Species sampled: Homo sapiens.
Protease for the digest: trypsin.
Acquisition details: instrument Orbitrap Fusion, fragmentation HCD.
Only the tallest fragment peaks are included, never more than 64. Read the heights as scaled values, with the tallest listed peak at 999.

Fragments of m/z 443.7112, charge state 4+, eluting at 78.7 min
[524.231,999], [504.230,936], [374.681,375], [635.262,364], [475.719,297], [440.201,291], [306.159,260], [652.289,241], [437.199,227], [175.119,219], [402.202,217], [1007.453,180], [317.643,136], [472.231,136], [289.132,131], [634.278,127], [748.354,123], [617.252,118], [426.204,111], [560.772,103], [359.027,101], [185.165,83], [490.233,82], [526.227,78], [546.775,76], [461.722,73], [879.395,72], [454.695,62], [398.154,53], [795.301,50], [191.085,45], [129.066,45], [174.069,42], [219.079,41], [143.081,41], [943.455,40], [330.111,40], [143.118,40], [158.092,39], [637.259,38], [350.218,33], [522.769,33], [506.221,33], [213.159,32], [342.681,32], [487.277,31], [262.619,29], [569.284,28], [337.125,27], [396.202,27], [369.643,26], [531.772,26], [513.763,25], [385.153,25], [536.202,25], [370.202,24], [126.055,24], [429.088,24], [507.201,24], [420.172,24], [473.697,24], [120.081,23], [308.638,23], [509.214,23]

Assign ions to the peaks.
- 129.066: internal AG
- 158.092: y1-NH3+
- 175.119: y1+
- 185.165: a2+
- 191.085: internal SM-CO
- 213.159: b2+
- 219.079: internal SM
- 262.619: y4++
- 289.132: y2-NH3+
- 306.159: y2+
- 317.643: y5-H2O++
- 350.218: b3+
- 374.681: b7++
- 420.172: y3-NH3+
- 437.199: y3+
- 440.201: b8++
- 475.719: b9++
- 487.277: b4+
- 504.230: b10++
- 506.221: y4-H2O+
- 507.201: y4-NH3+
- 524.231: y4+
- 560.772: b11++
- 634.278: y5-H2O+
- 635.262: y5-NH3+
- 652.289: y5+
- 748.354: b7+
- 879.395: b8+
- 943.455: b10-CH4SO+
- 1007.453: b10+

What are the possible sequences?
VLHHM(+15.99)GGMAGLQSMMR
Reliability: almost certain, 98%